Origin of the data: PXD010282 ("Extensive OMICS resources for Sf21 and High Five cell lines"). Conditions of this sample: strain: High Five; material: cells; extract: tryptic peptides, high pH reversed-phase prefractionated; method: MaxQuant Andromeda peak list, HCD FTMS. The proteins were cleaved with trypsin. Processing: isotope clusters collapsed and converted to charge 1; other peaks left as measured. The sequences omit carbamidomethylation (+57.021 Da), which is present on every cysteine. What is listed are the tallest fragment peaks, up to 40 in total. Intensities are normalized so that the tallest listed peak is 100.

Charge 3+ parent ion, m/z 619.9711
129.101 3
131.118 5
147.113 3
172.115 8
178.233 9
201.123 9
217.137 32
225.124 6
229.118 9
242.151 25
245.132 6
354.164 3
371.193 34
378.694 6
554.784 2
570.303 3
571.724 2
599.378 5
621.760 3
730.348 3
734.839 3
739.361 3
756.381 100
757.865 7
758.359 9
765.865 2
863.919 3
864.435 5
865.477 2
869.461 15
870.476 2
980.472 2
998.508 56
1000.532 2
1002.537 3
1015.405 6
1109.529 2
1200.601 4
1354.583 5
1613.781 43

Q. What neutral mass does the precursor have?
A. Computed: 1856.891 Da. Method: (m/z − 1.00728) × 3.

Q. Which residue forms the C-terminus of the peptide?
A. Lysine (K).

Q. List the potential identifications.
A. MIVDEMHHEHPELIK
ID confidence: very high

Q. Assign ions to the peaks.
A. y(1)-H2O 129.101, y(1) 147.113, a(2) 217.137, b(2) 245.132, y(9)++ 570.303, y(5) 599.378, y(12)++ 757.865, y(7) 865.477, y(8) 1002.537, y(13) 1613.781

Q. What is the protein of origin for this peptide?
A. Bestrophin homolog (LOC113508386, A0A7E5X1W5, Trichoplusia ni), residues 332 to 346.